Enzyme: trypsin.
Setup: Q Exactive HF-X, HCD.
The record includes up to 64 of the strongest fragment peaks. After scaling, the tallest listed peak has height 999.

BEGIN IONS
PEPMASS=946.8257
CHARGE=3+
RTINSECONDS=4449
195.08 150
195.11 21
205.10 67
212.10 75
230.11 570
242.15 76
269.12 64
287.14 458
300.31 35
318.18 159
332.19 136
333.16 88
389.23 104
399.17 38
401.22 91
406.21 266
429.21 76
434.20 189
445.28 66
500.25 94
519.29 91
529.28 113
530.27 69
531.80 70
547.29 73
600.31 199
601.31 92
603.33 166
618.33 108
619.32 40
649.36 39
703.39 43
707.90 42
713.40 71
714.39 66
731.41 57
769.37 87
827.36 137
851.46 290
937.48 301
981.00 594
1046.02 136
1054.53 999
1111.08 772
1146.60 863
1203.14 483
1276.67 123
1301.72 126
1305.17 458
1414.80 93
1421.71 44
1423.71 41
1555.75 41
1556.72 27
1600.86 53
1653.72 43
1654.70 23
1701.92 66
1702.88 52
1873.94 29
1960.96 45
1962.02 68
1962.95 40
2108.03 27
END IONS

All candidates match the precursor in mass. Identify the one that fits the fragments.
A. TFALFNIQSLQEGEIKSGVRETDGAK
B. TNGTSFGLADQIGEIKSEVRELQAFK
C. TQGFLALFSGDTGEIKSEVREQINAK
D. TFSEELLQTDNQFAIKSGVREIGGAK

The answer is TQGFLALFSGDTGEIKSEVREQINAK, option C. Matched fragment ions of the b and y series: 0 for A, 0 for B, 23 for C and 2 for D.

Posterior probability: 99%
Peak assignments:
332.19,y3
445.28,y4
1301.72,y11
1414.80,y12
707.90,y12^2
1600.86,y14
1701.92,y15
851.46,y15^2
1873.94,y17
937.48,y17^2
981.00,y18^2
1054.53,y19^2
1111.08,y20^2
1146.60,y21^2
1203.14,y22^2
1276.67,y23^2
1305.17,y24^2
230.11,b2
287.14,b3
434.20,b4
547.29,b5
618.33,b6
731.41,b7
1046.02,y19-NH3^2
212.10,b2-H2O
269.12,b3-H2O
529.28,b5-H2O
530.27,b5-NH3
600.31,b6-H2O
713.40,b7-H2O
714.39,b7-NH3
406.21,a4
519.29,a5
205.10,int(GF)
242.15,int(QI)
318.18,int(GFL)
333.16,int(QGF)